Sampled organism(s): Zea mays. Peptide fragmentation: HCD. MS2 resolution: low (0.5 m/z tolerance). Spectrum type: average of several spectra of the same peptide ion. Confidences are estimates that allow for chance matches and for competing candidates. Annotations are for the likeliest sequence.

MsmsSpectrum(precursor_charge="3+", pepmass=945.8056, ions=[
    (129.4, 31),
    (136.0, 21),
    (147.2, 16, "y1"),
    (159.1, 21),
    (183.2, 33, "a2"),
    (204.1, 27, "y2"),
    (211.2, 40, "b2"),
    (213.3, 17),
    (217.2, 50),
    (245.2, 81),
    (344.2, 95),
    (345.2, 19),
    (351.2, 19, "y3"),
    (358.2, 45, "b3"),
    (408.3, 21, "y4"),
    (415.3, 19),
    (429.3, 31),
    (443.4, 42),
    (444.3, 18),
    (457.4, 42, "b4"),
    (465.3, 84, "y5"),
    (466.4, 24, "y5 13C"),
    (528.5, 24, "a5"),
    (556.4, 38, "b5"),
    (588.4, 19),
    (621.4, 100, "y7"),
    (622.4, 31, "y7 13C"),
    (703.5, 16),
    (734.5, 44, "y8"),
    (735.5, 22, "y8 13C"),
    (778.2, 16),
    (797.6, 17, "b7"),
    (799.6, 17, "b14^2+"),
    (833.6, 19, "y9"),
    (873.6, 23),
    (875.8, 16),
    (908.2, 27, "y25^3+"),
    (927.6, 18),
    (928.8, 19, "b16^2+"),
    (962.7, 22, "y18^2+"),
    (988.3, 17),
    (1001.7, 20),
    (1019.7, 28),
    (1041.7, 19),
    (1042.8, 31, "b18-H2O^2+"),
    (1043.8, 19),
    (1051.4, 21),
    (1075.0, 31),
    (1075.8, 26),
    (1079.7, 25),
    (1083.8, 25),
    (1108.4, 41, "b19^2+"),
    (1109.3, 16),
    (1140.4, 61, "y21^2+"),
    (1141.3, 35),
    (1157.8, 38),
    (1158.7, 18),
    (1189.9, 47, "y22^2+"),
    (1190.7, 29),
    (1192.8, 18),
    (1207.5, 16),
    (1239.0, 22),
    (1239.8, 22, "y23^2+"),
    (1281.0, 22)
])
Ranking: {"IPFVVLQDATNHFDEQ(deam)M(ox)VIGVGGFGK": 0.35, "IPFVVLQDATN(deam)HFDEQM(ox)VIGVGGFGK": 0.35, "IPFVVLQ(deam)DATNHFDEQM(ox)VIGVGGFGK": 0.25}
These differ only in where the modification sits.